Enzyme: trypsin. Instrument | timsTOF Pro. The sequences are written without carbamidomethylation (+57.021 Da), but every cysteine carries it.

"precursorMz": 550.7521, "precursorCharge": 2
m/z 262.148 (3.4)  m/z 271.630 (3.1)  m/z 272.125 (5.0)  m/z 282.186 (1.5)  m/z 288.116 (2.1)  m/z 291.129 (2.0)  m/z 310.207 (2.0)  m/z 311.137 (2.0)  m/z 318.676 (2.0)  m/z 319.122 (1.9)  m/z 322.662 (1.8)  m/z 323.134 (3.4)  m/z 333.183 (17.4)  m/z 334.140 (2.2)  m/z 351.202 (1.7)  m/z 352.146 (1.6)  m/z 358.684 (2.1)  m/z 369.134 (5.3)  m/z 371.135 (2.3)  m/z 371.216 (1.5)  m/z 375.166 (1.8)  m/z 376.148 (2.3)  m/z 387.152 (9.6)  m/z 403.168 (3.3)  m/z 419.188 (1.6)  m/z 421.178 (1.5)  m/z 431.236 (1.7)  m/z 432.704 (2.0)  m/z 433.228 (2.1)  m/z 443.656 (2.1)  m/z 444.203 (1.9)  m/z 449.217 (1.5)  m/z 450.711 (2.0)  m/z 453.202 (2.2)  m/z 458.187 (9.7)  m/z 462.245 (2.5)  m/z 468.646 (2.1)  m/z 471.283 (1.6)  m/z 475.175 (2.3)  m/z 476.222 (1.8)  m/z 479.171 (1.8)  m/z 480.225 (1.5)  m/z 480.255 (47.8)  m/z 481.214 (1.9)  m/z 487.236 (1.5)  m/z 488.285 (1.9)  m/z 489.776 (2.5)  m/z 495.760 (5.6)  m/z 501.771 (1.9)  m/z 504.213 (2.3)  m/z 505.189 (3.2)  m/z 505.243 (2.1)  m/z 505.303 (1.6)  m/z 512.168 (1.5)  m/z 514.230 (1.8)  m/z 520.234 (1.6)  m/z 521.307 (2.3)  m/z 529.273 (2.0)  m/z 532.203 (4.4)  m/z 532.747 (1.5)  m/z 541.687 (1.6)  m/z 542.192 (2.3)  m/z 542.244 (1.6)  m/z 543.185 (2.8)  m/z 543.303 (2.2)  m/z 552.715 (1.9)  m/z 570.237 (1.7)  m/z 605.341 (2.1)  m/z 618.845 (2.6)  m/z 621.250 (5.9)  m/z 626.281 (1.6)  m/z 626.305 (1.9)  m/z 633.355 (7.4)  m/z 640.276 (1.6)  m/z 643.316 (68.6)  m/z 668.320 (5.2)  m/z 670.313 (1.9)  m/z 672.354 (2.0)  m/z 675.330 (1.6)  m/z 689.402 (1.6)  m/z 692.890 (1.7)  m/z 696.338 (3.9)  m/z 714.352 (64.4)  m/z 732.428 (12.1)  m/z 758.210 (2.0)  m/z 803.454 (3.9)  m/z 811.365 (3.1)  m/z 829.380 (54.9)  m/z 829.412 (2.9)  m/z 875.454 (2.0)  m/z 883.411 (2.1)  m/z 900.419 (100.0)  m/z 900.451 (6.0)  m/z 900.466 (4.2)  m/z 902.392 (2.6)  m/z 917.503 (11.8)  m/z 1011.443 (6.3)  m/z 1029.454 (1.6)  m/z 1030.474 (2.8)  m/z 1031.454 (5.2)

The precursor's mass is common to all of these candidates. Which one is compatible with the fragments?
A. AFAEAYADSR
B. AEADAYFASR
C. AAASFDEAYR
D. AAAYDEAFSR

It is B, AEADAYFASR.

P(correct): 99%
Fragment annotation: 262.148 -> y2 | 272.125 -> b3 | 311.137 -> int. YF | 333.183 -> y3 | 369.134 -> b4-H2O | 387.152 -> b4 | 450.711 -> y8^2 | 458.187 -> b5 | 462.245 -> y4-H2O | 480.255 -> y4 | 542.244 -> p-NH3^2 | 621.250 -> b6 | 643.316 -> y5 | 696.338 -> y6-H2O | 714.352 -> y6 | 811.365 -> y7-H2O | 829.380 -> y7 | 900.419 -> y8 | 1011.443 -> y9-H2O | 1029.454 -> y9